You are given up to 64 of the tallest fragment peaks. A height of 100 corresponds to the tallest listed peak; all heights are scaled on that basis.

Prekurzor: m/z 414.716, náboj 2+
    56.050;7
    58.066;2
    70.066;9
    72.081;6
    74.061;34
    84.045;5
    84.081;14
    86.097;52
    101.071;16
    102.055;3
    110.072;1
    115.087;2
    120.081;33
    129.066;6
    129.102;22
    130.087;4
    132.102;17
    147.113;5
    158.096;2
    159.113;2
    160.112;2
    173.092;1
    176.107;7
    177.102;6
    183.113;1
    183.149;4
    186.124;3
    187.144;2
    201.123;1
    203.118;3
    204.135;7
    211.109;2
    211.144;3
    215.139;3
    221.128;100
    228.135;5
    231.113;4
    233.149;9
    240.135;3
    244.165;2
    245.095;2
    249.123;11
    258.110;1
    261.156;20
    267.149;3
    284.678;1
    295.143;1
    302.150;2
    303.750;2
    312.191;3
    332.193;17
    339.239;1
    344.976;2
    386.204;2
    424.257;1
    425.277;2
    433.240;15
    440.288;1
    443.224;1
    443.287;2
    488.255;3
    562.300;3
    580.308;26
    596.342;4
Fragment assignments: 147.113 = y1; 204.135 = y2; 261.156 = y3; 332.193 = y4; 433.240 = y5; 580.308 = y6; 249.123 = b2; 129.102 = y1-H2O; 130.087 = y1-NH3; 186.124 = y2-H2O; 562.300 = y6-H2O; 231.113 = b2-H2O; 74.061 = a1; 221.128 = a2; 101.071 = int(AG-CO); 129.066 = int(AG); 173.092 = int(TA); 267.149 = int(FF-CO); 295.143 = int(FF); 84.081 = immonium K-NH3; 120.081 = immonium F
First choice: TFFTAGGK, 99%
Modified residues: none
Chemical formula: C39H57N9O11
Calculated mass: 827.4178 Da
Explained intensity: 65%
Bonds covered: 6 of 7
Protein match: Ribosome-binding ATPase YchF (ychF, A0A3F3H1Q0)
Order taken from the database: T1-F2

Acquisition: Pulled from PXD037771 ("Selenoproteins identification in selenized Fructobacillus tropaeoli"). Organism: Fructobacillus tropaeoli. Recorded for this sample: strain: CRL 2034; material: cell-free extract; medium: MRSf; time: 24 h growth; extract: size-exclusion chromatography selenium peak fraction, trypsin digest. Proteins were subjected to digestion with trypsin. For these measurements the instrument was Q Exactive HF and fragmentation was done by HCD.